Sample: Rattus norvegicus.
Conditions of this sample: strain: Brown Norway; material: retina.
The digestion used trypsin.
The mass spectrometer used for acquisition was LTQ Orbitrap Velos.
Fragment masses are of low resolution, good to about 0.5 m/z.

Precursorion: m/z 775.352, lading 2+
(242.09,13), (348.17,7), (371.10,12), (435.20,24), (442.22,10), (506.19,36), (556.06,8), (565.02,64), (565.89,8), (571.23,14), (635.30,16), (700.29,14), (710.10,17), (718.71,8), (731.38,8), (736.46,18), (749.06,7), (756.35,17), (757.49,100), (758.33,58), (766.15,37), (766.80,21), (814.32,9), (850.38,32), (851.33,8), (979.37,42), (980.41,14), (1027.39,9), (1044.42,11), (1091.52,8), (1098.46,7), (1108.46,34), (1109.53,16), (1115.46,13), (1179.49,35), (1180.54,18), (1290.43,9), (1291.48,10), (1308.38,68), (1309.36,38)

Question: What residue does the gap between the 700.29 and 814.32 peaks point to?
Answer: Delta = 114.03; match: asparagine (N) (residue mass 114.04).

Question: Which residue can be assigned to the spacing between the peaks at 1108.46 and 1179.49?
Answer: A gap of 71.03 fits alanine (A), residue mass 71.04.

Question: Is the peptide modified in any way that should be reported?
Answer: No, nothing to report.

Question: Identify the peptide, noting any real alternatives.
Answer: LQEAEENTEASNSK (99%)

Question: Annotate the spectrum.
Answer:
- 242.09: b2
- 348.17: y3
- 371.10: b3
- 435.20: y4
- 442.22: b4
- 506.19: y5
- 571.23: b5
- 635.30: y6
- 700.29: b6
- 718.71: y13 2+
- 736.46: y7
- 766.15: parent-H2O 2+
- 814.32: b7
- 850.38: y8
- 851.33: y8 iso1
- 979.37: y9
- 980.41: y9 iso1
- 1027.39: b9-NH3
- 1044.42: b9
- 1091.52: y10-NH3
- 1098.46: b10-NH3
- 1108.46: y10
- 1109.53: y10 iso1
- 1115.46: b10
- 1179.49: y11
- 1180.54: y11 iso1
- 1290.43: y12-H2O
- 1291.48: y12-NH3
- 1308.38: y12
- 1309.36: y12 iso1